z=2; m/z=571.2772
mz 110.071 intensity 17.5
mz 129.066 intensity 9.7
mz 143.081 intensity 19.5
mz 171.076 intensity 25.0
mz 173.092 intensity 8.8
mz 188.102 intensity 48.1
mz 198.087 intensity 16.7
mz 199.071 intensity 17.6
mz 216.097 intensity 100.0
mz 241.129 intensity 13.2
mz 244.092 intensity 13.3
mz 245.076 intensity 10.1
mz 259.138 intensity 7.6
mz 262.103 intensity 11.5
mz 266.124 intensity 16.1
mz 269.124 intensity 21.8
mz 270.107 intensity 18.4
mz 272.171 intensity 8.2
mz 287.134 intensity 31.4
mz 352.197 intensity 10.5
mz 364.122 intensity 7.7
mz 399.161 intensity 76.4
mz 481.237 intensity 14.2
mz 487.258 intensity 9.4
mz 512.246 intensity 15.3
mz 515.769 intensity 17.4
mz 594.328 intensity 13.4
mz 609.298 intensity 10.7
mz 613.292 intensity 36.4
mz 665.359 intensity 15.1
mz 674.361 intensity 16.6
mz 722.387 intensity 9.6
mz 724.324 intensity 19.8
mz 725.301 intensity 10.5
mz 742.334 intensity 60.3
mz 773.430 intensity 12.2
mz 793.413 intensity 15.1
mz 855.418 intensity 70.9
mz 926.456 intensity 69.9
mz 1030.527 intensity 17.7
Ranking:
#1 NTALETLHQN(deam) (0.80)
#2 NTALETLHQ(deam)N (0.20)
Organism: Homo sapiens
Precursor neutral mass: 1140.540 Da
Identified fragments (best match):
* 110.071 = Imm-H
* 173.092 = int. TA
* 188.102 = a(2)
* 198.087 = b(2)-18
* 199.071 = b(2)-17
* 216.097 = b(2)
* 244.092 = y(2)-18
* 245.076 = y(2)-17
* 259.138 = a(3)
* 262.103 = y(2)
* 266.124 = int. HQ
* 269.124 = b(3)-18
* 270.107 = b(3)-17
* 287.134 = b(3)
* 352.197 = int. TLH
* 399.161 = y(3)
* 481.237 = int. ETLH
* 512.246 = y(4)
* 613.292 = y(5)
* 724.324 = y(6)-18
* 725.301 = y(6)-17
* 742.334 = y(6)
* 855.418 = y(7)
* 926.456 = y(8)

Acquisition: The sample comes from Homo sapiens. Fragmentation method: HCD.